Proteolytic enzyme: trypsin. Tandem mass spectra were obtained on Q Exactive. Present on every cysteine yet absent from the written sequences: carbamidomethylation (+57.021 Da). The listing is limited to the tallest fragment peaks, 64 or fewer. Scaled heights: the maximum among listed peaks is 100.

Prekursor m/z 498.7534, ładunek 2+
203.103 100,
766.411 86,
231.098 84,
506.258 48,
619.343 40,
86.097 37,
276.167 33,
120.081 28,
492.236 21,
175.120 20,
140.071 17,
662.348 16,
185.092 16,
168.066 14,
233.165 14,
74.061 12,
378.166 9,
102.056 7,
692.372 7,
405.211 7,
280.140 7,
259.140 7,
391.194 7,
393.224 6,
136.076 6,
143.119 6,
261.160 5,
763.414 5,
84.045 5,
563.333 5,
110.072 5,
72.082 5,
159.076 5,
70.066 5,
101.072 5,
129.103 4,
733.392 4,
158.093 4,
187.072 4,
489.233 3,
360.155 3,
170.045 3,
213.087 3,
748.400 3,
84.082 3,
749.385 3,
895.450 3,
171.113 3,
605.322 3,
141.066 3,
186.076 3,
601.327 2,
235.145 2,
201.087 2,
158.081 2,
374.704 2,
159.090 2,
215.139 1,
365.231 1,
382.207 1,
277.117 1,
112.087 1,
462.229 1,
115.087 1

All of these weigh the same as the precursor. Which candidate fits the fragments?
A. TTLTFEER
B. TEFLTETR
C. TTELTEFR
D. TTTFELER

Candidate B.

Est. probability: 99%
Assignments: 175.120 is y1, 276.167 is y2, 405.211 is y3, 506.258 is y4, 619.343 is y5, 766.411 is y6, 895.450 is y7, 231.098 is b2, 378.166 is b3, 158.093 is y1-NH3, 259.140 is y2-NH3, 489.233 is y4-NH3, 601.327 is y5-H2O, 748.400 is y6-H2O, 749.385 is y6-NH3, 374.704 is y6-H2O^2, 213.087 is b2-H2O, 360.155 is b3-H2O, 74.061 is a1, 203.103 is a2, 215.139 is internal LT, 233.165 is internal FL-CO, 261.160 is internal FL, 277.117 is internal EF, 84.045 is imm(E-H2O), 86.097 is imm(L/I), 102.056 is imm(E), 112.087 is imm(R-NH3), 120.081 is imm(F)
Probable co-eluting peptide: AAHLVAEAAGITSER, 3+, precursor 499.27. Ions: 280.140 is b3, 391.194 is y3, 393.224 is b4, 563.333 is b6, 605.322 is y5, 662.348 is y6, 692.372 is b7, 763.414 is b8